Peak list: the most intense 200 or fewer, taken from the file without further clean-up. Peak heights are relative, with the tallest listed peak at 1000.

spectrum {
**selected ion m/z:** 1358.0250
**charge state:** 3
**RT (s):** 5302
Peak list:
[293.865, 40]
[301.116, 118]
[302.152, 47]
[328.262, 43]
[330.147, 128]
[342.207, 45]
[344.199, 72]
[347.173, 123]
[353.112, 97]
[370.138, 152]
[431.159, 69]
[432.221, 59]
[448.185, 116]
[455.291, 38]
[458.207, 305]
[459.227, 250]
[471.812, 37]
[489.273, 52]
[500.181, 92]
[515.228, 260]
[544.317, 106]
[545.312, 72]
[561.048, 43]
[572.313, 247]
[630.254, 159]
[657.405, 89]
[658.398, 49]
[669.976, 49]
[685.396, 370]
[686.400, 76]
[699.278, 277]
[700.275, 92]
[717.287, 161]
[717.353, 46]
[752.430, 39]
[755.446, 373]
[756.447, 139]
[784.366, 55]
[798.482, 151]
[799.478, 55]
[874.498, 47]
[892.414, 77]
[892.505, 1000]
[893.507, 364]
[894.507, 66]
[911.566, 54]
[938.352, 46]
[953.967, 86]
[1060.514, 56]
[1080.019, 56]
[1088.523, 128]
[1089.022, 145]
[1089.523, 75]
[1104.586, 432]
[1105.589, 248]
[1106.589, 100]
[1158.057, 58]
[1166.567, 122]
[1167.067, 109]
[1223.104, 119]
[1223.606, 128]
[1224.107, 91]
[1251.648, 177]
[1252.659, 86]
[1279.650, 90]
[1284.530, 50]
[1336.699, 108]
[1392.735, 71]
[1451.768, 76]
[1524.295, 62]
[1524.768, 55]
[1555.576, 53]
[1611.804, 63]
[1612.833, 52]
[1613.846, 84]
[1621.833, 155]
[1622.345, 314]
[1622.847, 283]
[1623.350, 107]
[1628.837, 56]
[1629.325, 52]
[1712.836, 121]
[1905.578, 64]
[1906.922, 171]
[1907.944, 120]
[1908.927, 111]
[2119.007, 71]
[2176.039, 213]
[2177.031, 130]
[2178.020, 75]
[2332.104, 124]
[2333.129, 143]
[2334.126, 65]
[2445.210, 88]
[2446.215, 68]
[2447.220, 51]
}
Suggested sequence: [Gln->pyro-Glu]-QAFQGDSIPVFDLLILGVGPDGHTC[Carbamidomethyl]SLFPDHPLLQER
Confidence: 99%
Molecular formula: C185H279N47O55S
Calculated monoisotopic mass: 4071.0200 Da
Error: +8.1 ppm
Cleavages seen: 23 of 36
Source protein: 6-phosphogluconolactonase (PGLS, O95336)
Residues: 132-168
Taxon: Homo sapiens
Precursor neutral mass: 4071.053 Da
Residues whose order the peaks leave open: Q1-F3, P9-D12, G17-V18, P20-D21, G22-H23, S26-L27, P29-D30, Q35-R37
Explained peaks: y3+ (432.221); y4+ (545.312); y5+ (658.398); y6+ (755.446); y7+ (892.505); y9+ (1104.586); y10+ (1251.648); y12+ (1451.768); y13+ (1611.804); y14+ (1712.836); y16+ (1906.922); y16++ (953.967); y18+ (2119.007); y19+ (2176.039); y19++ (1088.523); y21+ (2332.104); y21++ (1166.567); y22+ (2445.210); y22++ (1223.104); y23++ (1279.650); y25++ (1392.735); y29++ (1621.833); b3+ (330.147); b4+ (458.207); b5+ (515.228); b6+ (630.254); b7+ (717.287); y7-H2O+ (874.498); y19-NH3++ (1080.019); y21-NH3++ (1158.057); y29-H2O++ (1612.833); b7-H2O+ (699.278); b29-NH3++ (1524.768); a3+ (302.152); int(QGD) (301.116); int(DLL) (342.207); int(PVF) (344.199); int(AFQ) (347.173); int(FQGD) (448.185); int(DLLI) (455.291); int(PVFD) (459.227); int(FDLL) (489.273); int(PVFDL) (572.313); int(PVFDLL) (685.396); int(PVFDLL) iso1 (686.400); b7-H2O+ iso1 (700.275); y6+ iso1 (756.447); y7+ iso1 (893.507); y7+ iso2 (894.507); y19++ iso1 (1089.022); y19++ iso2 (1089.523); y9+ iso1 (1105.589); y9+ iso2 (1106.589); y21++ iso1 (1167.067); y22++ iso1 (1223.606); y22++ iso2 (1224.107); y10+ iso1 (1252.659); y29++ iso1 (1622.345); y29++ iso2 (1622.847); y29++ iso3 (1623.350); y19+ iso1 (2177.031); y19+ iso2 (2178.020); y22+ iso1 (2446.215); y22+ iso2 (2447.220)

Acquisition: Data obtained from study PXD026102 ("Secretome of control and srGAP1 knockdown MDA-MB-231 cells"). Sample: Homo sapiens. Recorded for this sample: strain: MDA-MB-231; material: conditioned medium (secretome); health: breast cancer; time: 48 h conditioning. Proteins were subjected to digestion with trypsin. MS instrument: Q Exactive HF.